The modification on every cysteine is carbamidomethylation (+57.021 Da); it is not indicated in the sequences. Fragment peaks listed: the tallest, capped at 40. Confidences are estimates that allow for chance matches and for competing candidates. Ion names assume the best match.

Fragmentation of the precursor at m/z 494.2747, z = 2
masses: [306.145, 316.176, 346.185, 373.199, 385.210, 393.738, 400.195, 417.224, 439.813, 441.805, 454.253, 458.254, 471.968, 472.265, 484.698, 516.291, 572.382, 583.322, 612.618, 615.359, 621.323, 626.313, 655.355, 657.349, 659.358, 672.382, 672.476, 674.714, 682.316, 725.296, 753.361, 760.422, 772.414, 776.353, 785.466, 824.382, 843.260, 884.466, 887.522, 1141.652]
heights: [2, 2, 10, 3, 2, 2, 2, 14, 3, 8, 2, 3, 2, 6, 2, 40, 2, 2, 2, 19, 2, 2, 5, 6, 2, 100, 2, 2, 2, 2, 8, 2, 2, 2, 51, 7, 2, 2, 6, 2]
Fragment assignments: y(4) (346.185), y(5) (417.224), y(6) (516.291), y(7) (615.359), y(8) (672.382), y(9) (785.466), b(5) (472.265), y(5)-NH3 (400.195), y(8)-NH3 (655.355), b(5)-H2O (454.253)
Matches:
  AMIGVVAGGGR: secure
Explained intensity: 74%
Bond coverage: 6 of 10
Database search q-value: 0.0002
Precursor neutral mass: 986.535 Da
Order not fixed by the main ion series: A1-M2, G8-R11

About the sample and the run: The origin of the sample is Phytophthora nicotianae. The sample: material: zoospore flagella membrane fraction; time: zoospore stage; medium: V8 liquid medium, then 2% water agar for 7 days, zoospores released in water; extract: membrane-enriched (Mem-PER), SDS-PAGE gel band in-gel tryptic digest. Digestion protease: trypsin. The experiment used timsTOF Pro as its mass spectrometer.